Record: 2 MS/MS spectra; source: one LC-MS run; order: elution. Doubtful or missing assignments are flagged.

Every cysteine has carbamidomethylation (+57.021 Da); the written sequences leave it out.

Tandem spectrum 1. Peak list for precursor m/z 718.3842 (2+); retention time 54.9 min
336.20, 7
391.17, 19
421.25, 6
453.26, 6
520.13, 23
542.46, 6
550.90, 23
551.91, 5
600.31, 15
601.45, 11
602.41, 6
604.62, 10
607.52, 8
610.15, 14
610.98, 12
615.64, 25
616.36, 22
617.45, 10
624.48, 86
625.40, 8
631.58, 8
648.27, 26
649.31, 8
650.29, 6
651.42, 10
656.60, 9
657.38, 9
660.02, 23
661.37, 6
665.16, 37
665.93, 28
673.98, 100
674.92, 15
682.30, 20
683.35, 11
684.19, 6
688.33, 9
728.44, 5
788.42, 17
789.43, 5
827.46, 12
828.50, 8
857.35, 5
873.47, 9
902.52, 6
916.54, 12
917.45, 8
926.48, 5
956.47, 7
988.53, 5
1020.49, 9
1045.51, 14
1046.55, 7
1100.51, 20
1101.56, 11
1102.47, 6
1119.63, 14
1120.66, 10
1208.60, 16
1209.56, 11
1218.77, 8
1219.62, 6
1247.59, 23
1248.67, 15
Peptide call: none found

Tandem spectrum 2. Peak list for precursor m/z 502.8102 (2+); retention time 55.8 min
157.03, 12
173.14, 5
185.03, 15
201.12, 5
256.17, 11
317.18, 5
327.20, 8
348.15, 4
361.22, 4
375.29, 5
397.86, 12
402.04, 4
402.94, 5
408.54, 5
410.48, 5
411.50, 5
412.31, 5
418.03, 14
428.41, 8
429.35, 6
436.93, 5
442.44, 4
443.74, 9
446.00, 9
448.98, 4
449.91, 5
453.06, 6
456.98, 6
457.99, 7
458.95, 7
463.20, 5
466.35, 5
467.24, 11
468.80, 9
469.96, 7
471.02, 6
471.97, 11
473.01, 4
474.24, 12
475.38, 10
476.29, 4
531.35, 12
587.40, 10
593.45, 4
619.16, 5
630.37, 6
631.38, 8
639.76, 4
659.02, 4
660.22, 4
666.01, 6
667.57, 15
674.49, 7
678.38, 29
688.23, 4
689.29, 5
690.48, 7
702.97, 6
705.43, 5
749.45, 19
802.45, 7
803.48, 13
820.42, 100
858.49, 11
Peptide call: none found

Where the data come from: Sample conditions: organism: Mus musculus gut microbiota; material: stool; treatment: 15N-labelled diet; mixture: labelled sample plus unlabelled day 0 reference. The digestion used trypsin. Spectra were recorded on LTQ Orbitrap Elite using CID fragmentation. Fragment tolerance: 0.5 m/z.